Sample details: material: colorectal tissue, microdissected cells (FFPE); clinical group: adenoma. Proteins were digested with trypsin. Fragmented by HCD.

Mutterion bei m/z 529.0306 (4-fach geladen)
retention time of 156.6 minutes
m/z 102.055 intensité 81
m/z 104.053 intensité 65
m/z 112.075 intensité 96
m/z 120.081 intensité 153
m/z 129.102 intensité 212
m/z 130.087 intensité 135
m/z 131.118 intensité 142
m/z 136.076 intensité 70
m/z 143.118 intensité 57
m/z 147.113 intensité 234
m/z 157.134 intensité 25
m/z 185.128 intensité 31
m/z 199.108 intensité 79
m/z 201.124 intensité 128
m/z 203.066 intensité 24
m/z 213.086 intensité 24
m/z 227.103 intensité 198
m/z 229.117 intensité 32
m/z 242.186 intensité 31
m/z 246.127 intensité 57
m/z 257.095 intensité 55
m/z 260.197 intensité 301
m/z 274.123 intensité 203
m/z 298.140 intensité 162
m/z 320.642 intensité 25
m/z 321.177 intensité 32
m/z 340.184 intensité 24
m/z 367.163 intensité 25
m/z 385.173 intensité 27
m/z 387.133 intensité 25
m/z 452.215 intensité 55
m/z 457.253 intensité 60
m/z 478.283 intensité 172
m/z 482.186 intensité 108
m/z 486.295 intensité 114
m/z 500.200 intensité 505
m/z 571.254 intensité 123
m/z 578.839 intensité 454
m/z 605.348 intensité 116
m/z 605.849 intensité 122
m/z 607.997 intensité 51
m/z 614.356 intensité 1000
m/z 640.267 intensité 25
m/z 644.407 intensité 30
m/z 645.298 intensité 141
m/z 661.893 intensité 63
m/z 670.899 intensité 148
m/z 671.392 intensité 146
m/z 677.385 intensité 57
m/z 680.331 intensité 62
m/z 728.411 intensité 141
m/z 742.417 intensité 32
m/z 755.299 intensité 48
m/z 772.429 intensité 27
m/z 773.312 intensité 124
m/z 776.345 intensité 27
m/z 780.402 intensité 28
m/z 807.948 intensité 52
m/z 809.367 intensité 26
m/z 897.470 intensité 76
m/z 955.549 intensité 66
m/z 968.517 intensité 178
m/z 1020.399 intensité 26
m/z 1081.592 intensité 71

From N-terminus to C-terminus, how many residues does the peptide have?
Residues: 19.

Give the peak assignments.
614.356 y11++
500.200 int(PEASD)
578.839 y10++
260.197 y2
147.113 y1
129.102 y1-H2O
274.123 b2
227.103 int(PE)
298.140 int(PEA)
670.899 y12++
728.411 y13++
130.087 y1-NH3
201.124 int(DI-CO)
773.312 b7
571.254 b5
605.849 y11-NH3++
605.348 y11-H2O++
486.295 y4
102.055 imm. E
199.108 int(PE-CO)
661.893 y12-H2O++
457.253 int(SVRN)
246.127 a2
755.299 b7-H2O
229.117 int(DI)
185.128 int(IA)
242.186 y2-H2O
385.173 int(PEAS)
157.134 int(IA-CO)
387.133 int(C[Carbamidomethyl]PE)
340.184 int(LPE)
203.066 int(SD)

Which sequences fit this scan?
* LC[Carbamidomethyl]PEASDIATSVRNLPELK (99%)

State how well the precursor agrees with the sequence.
Calculated m/z 529.0294 implies an error of +2.3 ppm.

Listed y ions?
y1, y2, y4, y10, y11, y12 and y13.